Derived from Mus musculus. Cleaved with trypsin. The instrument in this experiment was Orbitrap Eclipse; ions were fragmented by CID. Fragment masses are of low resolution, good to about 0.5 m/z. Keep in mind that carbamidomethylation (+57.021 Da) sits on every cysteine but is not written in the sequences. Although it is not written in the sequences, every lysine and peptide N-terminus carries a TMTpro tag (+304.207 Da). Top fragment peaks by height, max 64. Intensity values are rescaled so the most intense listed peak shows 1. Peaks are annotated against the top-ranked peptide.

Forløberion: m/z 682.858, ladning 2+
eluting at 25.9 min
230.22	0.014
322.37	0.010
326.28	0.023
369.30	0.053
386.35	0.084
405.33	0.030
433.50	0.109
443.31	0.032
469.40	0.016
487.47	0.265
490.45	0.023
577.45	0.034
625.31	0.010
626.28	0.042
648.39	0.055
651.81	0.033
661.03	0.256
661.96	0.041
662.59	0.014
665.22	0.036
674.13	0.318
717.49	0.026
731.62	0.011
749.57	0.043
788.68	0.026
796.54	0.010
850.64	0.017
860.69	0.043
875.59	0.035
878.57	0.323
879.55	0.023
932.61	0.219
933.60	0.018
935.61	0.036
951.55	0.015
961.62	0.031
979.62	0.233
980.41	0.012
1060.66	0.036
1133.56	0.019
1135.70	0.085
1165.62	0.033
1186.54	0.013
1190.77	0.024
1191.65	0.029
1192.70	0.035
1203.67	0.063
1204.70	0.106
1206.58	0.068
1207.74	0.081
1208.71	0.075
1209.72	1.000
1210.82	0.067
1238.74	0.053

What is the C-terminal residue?
Arginine (R)

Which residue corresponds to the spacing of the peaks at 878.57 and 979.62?
The step is 101.05; threonine (T) has residue mass 101.05 and matches it.

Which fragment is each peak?
| m/z | ion |
|---|---|
| 369.30 | y4-NH3 |
| 386.35 | y4 |
| 405.33 | a1 |
| 433.50 | b1 |
| 469.40 | y5-H2O |
| 487.47 | y5 |
| 490.45 | b2 |
| 577.45 | b3 |
| 648.39 | b4 |
| 674.13 | parent-H2O++ |
| 717.49 | y7 |
| 749.57 | b5 |
| 860.69 | b6-H2O |
| 875.59 | y9 |
| 878.57 | b6 |
| 879.55 | b6 13C |
| 932.61 | y10 |
| 933.60 | y10 13C |
| 961.62 | b7-H2O |
| 979.62 | b7 |
| 1190.77 | b10 |

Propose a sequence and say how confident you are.
QGSATETPGGR, probability 0.99

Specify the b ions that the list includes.
b1, b2, b3, b4, b5, b6, b7 and b10.

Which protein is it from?
LBH domain containing 1 (Lbhd1, A0A087WPA0), residues 190 to 200.

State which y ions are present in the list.
y4, y5, y7, y9 and y10.